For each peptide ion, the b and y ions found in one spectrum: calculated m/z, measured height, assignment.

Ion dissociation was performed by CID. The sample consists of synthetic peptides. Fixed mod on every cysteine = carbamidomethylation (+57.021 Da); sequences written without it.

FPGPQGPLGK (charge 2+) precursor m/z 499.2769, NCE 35
204.134 ... 5 y2
245.128 ... 7 b2
302.150 ... 3 b3
348.706 ... 5 y7²⁺
377.216 ... 13 y8²⁺
414.271 ... 3 y4
425.743 ... 100 y9²⁺
471.293 ... 19 y5
527.261 ... 2 b5
584.283 ... 1 b6
599.351 ... 4 y6
696.404 ... 9 y7
753.425 ... 30 y8
794.420 ... 6 b8
850.478 ... 4 y9
851.441 ... 5 b9

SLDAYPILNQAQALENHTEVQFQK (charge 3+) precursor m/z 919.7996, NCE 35
550.298 ... 4 y4
786.394 ... 1 y13²⁺
873.472 ... 1 b8
942.964 ... 7 y16²⁺
999.506 ... 3 y17²⁺
1056.048 ... 2 y18²⁺
1104.550 ... 100 b20²⁺
1186.610 ... 10 b11
1221.624 ... 2 y21²⁺
1279.138 ... 5 y22²⁺

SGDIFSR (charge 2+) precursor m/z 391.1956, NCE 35
145.061 ... 3 b2
175.119 ... 6 y1
260.088 ... 10 b3
262.151 ... 34 y2
373.172 ... 58 b4
409.219 ... 100 y3
520.240 ... 6 b5
522.303 ... 23 y4
607.272 ... 1 b6